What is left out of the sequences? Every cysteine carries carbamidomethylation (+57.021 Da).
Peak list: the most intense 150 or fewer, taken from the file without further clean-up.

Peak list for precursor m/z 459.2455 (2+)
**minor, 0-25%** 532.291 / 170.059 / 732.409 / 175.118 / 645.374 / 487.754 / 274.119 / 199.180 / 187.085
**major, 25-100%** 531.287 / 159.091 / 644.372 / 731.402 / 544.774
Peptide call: WSLLDQR
Estimated probability: 0.70
Alternatives: WSIGGIER - 0.10
The fragments do not clearly separate these candidates.
Measured neutral mass: 916.476 Da
Peak assignments, taking the likeliest candidate: 159.091: Imm-W; 175.118: y1; 274.119: b2; 531.287: y4; 532.291: y4 13C; 644.372: y5; 645.374: y5 13C; 731.402: y6; 732.409: y6 13C

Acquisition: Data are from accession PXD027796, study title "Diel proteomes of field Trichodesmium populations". Recorded for this sample: organism: Trichodesmium; material: colonies of mixed morphology; setting: open ocean surface, subtropical Atlantic; extract: SDS protein extract, tryptic digest. Enzyme used for proteolysis: trypsin. Tandem mass spectra were obtained on Q Exactive HF.